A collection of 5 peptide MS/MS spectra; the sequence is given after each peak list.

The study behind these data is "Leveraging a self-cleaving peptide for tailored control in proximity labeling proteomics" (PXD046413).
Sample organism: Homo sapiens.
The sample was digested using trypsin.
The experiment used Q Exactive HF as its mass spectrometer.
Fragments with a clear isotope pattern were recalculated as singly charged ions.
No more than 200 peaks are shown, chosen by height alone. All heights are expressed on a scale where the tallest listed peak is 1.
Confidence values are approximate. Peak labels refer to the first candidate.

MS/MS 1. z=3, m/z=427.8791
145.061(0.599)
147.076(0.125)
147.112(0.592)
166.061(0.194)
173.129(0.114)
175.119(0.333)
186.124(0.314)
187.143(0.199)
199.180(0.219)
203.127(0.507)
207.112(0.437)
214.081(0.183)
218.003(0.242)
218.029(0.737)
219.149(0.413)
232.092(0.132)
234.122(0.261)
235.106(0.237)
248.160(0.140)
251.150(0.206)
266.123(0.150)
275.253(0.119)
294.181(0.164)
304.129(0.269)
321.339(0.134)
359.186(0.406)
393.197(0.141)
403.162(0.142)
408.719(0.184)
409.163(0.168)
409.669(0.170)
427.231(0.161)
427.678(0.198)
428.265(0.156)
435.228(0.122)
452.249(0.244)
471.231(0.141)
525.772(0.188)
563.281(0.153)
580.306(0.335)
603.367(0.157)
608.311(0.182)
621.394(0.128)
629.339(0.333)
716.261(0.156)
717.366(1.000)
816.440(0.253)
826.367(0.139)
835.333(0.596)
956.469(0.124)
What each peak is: y1 +K = 147.112; y2 +F = 294.181; y4 +AS = 452.249; y5 +Q = 580.306; y6 +H = 717.366; y6^2+ = 359.186; y7 +V = 816.440; y7^2+ = 408.719; y9^2+ +SF = 525.772; b2 +SG = 145.061; b3 +S = 232.092; y4-NH3 = 435.228; y5-NH3 = 563.281; b3-H2O = 214.081; int SFVH = 471.231
Best match: SGSSFVHQASFK
Confidence in the match: secure
Mass error: +0.4 ppm
Stretches of unproven order: S1-G2, S4-F5, A9-S10

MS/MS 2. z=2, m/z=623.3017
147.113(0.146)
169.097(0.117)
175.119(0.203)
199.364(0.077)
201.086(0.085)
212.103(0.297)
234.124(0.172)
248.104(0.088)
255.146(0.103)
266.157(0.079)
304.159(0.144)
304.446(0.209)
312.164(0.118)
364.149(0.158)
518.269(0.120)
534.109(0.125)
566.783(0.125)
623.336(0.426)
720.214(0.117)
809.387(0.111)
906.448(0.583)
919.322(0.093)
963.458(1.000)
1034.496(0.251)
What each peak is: y1 +R = 175.119; y4 +QSQ = 518.269; y6 +YQ = 809.387; y7 +P = 906.448; y8 +G = 963.458; y9 +A = 1034.496; b3 +GGP = 212.103; int PA = 169.097
Best match: GGPAGPYQQSQR
Confidence in the match: secure
Mass error: -0.8 ppm
Stretches of unproven order: G1-P3, Y7-Q8, Q9-Q11

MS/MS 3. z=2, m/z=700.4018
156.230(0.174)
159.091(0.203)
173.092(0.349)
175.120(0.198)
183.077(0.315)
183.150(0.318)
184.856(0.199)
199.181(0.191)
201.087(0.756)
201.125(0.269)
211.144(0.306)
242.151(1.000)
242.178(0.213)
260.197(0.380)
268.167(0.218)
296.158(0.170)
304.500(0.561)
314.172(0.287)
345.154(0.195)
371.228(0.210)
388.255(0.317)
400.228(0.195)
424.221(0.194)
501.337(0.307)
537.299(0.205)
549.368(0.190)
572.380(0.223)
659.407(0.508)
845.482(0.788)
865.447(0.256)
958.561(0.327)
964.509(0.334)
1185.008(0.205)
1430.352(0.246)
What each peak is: y2 +LK = 260.197; y3 +Q = 388.255; y4 +L = 501.337; y5 +A = 572.380; y6 +S = 659.407; y7 +W = 845.482; y8 +L = 958.561; b2 +EA = 201.087; b3 +L = 314.172; y3-NH3 = 371.228; b2-H2O = 183.077; b3-H2O = 296.158; b4-H2O = 424.221; b5-H2O = 537.299; a2 = 173.092; int LQ = 242.151; int WSA = 345.154; immonium W = 159.091
Best match: EALQLWSALQLK
Confidence in the match: secure
Mass error: +1.4 ppm
Stretches of unproven order: E1-A2, L11-K12

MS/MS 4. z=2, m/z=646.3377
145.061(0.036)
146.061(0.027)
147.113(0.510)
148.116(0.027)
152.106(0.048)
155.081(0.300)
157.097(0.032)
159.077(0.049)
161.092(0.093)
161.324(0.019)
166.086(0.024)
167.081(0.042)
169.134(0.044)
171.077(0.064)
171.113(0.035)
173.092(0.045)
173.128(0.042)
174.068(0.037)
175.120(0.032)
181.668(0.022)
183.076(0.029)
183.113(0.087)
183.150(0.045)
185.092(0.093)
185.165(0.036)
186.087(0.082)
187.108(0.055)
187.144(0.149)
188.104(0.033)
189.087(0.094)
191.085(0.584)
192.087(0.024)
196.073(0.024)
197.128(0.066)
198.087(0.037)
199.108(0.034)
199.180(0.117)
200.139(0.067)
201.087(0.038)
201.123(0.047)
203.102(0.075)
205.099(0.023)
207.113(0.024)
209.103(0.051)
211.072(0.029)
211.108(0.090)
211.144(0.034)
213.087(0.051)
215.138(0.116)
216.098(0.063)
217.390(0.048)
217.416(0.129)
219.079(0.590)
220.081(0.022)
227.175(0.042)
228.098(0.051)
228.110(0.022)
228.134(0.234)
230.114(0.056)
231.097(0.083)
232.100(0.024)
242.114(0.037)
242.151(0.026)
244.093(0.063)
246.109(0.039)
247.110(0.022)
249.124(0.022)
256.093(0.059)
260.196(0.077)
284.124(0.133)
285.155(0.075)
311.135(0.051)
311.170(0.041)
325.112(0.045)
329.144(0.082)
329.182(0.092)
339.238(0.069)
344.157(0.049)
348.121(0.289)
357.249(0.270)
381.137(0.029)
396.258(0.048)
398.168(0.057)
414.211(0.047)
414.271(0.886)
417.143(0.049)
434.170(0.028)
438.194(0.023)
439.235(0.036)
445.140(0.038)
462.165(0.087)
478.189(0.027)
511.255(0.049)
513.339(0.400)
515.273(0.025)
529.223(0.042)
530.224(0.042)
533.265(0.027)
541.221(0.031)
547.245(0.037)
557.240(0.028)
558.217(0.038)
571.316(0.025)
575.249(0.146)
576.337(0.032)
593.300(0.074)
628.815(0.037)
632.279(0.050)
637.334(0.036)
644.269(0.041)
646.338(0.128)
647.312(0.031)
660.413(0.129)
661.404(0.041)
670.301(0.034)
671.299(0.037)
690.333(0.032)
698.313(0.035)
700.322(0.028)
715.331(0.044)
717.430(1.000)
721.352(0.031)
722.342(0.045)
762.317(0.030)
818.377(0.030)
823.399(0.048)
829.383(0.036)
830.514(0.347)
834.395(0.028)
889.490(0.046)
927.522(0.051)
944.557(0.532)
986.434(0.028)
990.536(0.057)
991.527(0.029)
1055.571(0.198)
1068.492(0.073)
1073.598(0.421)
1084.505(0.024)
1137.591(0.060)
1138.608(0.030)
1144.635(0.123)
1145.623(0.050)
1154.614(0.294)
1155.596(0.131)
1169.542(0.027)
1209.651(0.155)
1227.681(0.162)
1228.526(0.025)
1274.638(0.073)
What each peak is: y1 +K = 147.113; y2 +L = 260.196; y3 +P = 357.249; y4 +G = 414.271; y5 +V = 513.339; y6 +F = 660.413; y7 +G = 717.430; y8 +L = 830.514; y9 +N = 944.557; y10 +E = 1073.598; y11 +A = 1144.635; b2 +M[Oxidation]A = 219.079; b3 +E = 348.121; b4 +N = 462.165; b5 +L = 575.249; y3-H2O = 339.238; y4-H2O = 396.258; y9-NH3 = 927.522; b2-CH4SO = 155.081; b3-CH4SO = 284.124; b4-CH4SO = 398.168; b4-NH3 = 445.140; b5-H2O = 557.240; b5-NH3 = 558.217; b7-NH3 = 762.317; a2 = 191.085; a4 = 434.170; parent-H2O^2+ = 637.334; parent^2+ = 646.338; int VG = 157.097; int LG = 171.113; int AE-CO = 173.092; int AE-H2O = 183.076; int PL-CO = 183.150; int NL-CO = 200.139; int AE = 201.087; int GF = 205.099; int PL = 211.144; int EN-CO = 216.098; int NL = 228.134; int EN = 244.093; int NLG = 285.155; y1 isotope = 148.116; a2 isotope = 192.087; b2 isotope = 220.081
Best match: M[Oxidation]AENLGFVGPLK
Confidence in the match: secure
Mass error: -2.6 ppm
Stretches of unproven order: none

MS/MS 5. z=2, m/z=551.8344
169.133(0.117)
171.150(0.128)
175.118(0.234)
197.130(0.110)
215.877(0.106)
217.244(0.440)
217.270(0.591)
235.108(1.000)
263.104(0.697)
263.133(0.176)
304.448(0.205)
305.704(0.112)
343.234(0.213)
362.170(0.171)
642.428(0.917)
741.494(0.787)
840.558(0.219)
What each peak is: y1 +R = 175.118; y6 = 642.428; y7 +V = 741.494; y8 +V = 840.558; b2 +DF = 263.104; b3 +V = 362.170; a2 = 235.108
Best match: DFVVGALILR
Confidence in the match: probable
Mass error: -0.3 ppm
Stretches of unproven order: D1-F2, G5-L9